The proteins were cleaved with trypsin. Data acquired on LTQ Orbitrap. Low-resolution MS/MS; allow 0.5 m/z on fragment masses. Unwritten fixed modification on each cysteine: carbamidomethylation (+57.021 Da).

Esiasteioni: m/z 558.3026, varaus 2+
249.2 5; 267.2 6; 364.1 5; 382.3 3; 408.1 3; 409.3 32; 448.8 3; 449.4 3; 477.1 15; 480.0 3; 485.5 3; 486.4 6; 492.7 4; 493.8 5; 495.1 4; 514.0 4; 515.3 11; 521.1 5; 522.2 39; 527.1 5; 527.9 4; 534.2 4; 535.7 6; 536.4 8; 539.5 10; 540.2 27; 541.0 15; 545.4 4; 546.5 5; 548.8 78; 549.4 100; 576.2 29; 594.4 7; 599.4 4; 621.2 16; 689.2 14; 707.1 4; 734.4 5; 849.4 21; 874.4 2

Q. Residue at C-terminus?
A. Arginine (R)

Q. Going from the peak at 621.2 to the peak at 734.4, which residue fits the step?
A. The match is leucine or isoleucine (L/I): gap 113.2, residue mass 113.1.

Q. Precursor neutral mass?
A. (m/z − 1.00728) × 2 = 1114.591 Da.

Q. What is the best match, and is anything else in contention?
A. EHDLVLPMR(+6) (almost certain)

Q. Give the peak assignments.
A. 249.2: b2-H2O | 267.2: b2 | 364.1: b3-H2O | 382.3: b3 | 409.3: y3 | 477.1: b4-H2O | 493.8: y8 2+ | 495.1: b4 | 522.2: y4 | 549.4: precursor-H2O 2+ | 576.2: b5-H2O | 594.4: b5 | 621.2: y5 | 689.2: b6-H2O | 734.4: y6 | 849.4: y7

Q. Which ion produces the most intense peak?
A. m/z 549.4 is identified as precursor-H2O 2+, representing the whole peptide after loss of water.